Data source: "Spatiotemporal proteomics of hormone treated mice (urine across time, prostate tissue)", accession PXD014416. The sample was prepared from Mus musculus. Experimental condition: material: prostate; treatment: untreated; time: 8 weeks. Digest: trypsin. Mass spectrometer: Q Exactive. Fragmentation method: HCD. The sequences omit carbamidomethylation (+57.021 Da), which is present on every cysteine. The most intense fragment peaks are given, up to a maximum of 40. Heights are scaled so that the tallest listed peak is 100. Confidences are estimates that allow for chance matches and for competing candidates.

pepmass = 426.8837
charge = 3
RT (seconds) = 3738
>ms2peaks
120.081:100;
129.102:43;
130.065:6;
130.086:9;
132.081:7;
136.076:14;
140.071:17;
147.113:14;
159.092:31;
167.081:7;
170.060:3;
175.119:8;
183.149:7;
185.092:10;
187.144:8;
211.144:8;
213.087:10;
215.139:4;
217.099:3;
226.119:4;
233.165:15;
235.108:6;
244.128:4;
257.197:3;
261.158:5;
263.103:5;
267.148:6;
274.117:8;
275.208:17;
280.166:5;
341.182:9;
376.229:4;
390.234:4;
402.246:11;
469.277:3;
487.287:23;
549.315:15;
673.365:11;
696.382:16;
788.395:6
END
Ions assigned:
147.113: y1
275.208: y2
390.234: y3
487.287: y4
673.365: y5
788.395: y6
129.102: y1-H2O
130.086: y1-NH3
257.197: y2-H2O
469.277: y4-H2O
213.087: b2-H2O
187.144: int(TL-CO)
215.139: int(TL)
233.165: int(LF-CO)
235.108: int(FD-CO)
244.128: int(DK)
261.158: int(LF)
263.103: int(FD)
341.182: int(PDK)
120.081: F immonium
159.092: W immonium
Peptide matches:
* ETLFDWPDKK: 99%
Molecular formula: C60H87N13O18; Error: +0.1 ppm; Intensity explained: 67%; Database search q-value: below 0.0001; Taxon: Mus musculus